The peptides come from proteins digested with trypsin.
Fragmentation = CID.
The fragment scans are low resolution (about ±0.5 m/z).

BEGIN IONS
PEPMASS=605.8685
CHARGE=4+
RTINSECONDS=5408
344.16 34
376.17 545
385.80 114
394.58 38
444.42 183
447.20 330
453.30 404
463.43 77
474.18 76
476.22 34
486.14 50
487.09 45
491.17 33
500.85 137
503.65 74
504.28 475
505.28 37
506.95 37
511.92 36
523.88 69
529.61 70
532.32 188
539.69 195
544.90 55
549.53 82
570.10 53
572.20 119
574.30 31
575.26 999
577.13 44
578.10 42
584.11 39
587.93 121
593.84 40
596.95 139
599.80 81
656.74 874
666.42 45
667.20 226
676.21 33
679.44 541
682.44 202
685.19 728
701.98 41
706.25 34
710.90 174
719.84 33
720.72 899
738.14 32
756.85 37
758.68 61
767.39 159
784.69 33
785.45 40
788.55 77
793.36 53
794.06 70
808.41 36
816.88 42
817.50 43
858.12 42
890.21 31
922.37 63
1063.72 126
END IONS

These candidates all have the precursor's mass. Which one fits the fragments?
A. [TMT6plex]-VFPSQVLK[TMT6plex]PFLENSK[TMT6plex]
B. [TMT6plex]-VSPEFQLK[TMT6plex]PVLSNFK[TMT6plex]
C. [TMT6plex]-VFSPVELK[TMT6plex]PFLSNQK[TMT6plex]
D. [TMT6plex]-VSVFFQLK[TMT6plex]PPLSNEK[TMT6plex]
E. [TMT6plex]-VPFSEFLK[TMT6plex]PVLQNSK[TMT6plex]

A.

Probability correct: 99%
Assigned peaks:
y1: 376.17
y2: 463.43
y7: 1063.72
y7++: 532.32
y8++: 710.90
y9++: 767.39
y11+++: 587.93
b5: 788.55
b6++: 444.42
b7++: 500.85
b8++: 679.44
b11++: 858.12